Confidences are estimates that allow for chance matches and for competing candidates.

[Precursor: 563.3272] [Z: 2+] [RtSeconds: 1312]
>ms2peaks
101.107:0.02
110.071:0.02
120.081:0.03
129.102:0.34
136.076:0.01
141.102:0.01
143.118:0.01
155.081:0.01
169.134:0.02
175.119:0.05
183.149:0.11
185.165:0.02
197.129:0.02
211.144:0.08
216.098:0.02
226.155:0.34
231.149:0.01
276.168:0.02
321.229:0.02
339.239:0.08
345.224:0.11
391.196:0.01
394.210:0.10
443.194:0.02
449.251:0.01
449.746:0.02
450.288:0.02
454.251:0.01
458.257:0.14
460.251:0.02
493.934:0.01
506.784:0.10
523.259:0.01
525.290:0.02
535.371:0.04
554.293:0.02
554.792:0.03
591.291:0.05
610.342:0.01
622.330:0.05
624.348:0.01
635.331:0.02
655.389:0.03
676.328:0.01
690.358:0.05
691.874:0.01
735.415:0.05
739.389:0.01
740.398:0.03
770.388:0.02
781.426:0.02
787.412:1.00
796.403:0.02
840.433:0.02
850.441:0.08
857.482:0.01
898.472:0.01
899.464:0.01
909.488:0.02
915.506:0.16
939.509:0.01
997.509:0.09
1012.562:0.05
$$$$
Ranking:
- LPKPVMDIGR [firm, 99%]
Modified residues: none
Elemental formula: C50H88N14O13S
Monoisotopic mass: 1124.6376 Da
Intensity explained: 69%
Backbone bonds with an ion: 8 of 9
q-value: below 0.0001
Protein: Capsular exopolysaccharide family (Amuc_1413, B2UKW3)
Protein positions: 61-70
Protein's organism: Akkermansia muciniphila
Observed mass: 1124.640 Da
Residues whose order the peaks leave open: I8-G9
Peak annotations: [(787.412, "y(7)"), (226.155, "int. PK"), (915.506, "y(8)"), (458.257, "y(8)^2+"), (345.224, "y(3)"), (183.149, "a(2)"), (394.210, "y(7)^2+"), (506.784, "y(9)^2+"), (339.239, "b(3)"), (211.144, "b(2)"), (175.119, "y(1)"), (591.291, "y(5)"), (690.358, "y(6)"), (1012.562, "y(9)"), (449.746, "y(8)-NH3^2+"), (781.426, "b(7)"), (460.251, "y(4)"), (321.229, "b(3)-H2O"), (169.134, "int. PV-CO"), (443.194, "int. PVMD"), (197.129, "int. PV"), (101.107, "immonium K"), (770.388, "y(7)-NH3"), (449.251, "y(8)-H2O^2+"), (898.472, "y(8)-NH3")]
Likely co-fragmented peptide: KFDIGDFKR (2+, m/z 563.31): b(2) 276.168, b(3) 391.196, y(5) 622.330, b(6) 676.328, y(6) 735.415, y(7) 850.441, y(8) 997.509

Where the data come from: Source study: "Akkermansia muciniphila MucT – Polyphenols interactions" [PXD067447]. Material from Akkermansia muciniphila ATCC BAA-835 was analysed. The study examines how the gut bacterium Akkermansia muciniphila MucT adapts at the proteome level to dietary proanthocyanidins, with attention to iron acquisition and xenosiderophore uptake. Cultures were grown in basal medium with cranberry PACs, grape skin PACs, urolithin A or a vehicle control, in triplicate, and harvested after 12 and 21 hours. Sample details: strain: MucT (ATCC BAA-835); material: cells; medium: basal medium; treatment: vehicle control; time: 21 h. The digest was prepared with trypsin. Precursors were fragmented using HCD; instrument: Orbitrap Exploris 480.